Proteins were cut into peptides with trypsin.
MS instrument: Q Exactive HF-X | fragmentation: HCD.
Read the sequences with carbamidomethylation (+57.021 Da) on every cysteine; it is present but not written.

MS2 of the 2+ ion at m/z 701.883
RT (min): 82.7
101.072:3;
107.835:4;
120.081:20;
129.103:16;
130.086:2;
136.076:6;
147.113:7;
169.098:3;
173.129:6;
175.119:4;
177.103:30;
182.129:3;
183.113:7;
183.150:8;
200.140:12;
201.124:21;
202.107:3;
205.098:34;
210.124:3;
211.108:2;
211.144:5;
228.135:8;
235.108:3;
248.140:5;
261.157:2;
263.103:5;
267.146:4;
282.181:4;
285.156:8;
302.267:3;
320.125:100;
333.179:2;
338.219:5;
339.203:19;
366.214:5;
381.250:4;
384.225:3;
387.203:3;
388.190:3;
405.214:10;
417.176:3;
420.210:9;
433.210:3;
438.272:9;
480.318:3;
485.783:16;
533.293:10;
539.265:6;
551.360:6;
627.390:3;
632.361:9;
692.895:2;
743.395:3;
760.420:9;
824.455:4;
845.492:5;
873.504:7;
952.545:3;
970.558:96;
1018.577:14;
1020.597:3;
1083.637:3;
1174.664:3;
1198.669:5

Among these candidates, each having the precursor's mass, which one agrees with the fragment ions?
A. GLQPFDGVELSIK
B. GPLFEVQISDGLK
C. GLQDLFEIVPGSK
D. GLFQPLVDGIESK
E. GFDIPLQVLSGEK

GFDIPLQVLSGEK (E). Ion types: b and y; matched: 1 for A, 3 for B, 1 for C, 2 for D and 14 for E.

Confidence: 0.99
Annotated peaks: y1 147.11; y3 333.18; y4 420.21; y5 533.29; y6 632.36; y7 760.42; y8 873.50; y9 970.56; y9^2 485.78; y10 1083.64; y11 1198.67; b2 205.10; b3 320.13; b4 433.21; y1-18 129.10; y1-17 130.09; y7-17 743.40; y9-18 952.55; a2 177.10; a4 405.21; internal-LS-28 173.13; internal-LS-18 183.11; internal-IP-28 183.15; internal-QV-28 200.14; internal-LS 201.12; internal-IP 211.14; internal-QV 228.14; internal-FD-28 235.11; internal-FD 263.10; internal-PLQ 339.20; internal-PLQV 438.27; internal-PLQVL 551.36; Imm-Q 101.07; Imm-F 120.08